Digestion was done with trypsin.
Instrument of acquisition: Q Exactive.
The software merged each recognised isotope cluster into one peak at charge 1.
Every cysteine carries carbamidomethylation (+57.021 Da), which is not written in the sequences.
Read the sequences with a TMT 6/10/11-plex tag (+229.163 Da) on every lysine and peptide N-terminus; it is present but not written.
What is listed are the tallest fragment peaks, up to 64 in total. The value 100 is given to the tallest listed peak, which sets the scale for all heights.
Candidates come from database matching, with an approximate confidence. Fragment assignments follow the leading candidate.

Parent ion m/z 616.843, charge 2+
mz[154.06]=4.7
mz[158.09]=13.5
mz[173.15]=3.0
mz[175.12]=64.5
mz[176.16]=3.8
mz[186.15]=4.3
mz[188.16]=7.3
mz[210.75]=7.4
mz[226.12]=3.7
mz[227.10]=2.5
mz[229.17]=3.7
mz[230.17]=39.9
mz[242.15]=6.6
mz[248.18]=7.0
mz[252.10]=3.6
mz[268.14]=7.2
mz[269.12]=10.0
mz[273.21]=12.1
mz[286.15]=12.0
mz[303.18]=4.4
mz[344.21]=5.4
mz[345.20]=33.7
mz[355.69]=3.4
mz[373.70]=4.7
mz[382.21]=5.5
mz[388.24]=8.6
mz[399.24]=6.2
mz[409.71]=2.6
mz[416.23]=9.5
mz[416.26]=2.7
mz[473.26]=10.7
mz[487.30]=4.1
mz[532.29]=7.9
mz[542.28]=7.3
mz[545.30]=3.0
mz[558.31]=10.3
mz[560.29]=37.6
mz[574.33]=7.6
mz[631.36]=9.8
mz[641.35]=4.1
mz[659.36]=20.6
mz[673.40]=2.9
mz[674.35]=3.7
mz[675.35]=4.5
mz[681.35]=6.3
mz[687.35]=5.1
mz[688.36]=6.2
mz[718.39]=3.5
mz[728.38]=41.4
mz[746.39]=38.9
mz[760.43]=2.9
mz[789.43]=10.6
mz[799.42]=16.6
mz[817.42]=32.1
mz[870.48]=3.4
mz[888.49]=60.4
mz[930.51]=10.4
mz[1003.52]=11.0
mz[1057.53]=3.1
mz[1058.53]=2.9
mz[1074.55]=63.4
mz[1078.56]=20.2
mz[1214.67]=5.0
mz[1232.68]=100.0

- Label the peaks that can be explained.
  y1 +R 175.12 | y2 +Q 303.18 | y3 +L 416.26 | y4 +A 487.30 | y5 +S 574.33 | y6 +V 673.40 | y7 +S 760.43 | y9 +AG 888.49 | b1 +D 345.20 | b2 +A 416.23 | b3 +G 473.26 | b4 +S 560.29 | b5 +V 659.36 | b6 +S 746.39 | b7 +A 817.42 | b8 +L 930.51 | y1-NH3 158.09 | y2-NH3 286.15 | y3-NH3 399.24 | y9-H2O 870.48 | b4-H2O 542.28 | b5-H2O 641.35 | b6-H2O 728.38 | b7-H2O 799.42 | a2 388.24 | a4 532.29 | a5 631.36 | a6 718.39 | a7 789.43 | precursor 1232.68 | internal LQ 242.15 | whole tag 230.17

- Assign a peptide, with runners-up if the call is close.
  DAGSVSALQR (prob. 0.99)

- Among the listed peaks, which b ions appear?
  b1, b2, b3, b4, b5, b6, b7 and b8.

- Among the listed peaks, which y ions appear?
  y1, y2, y3, y4, y5, y6, y7 and y9.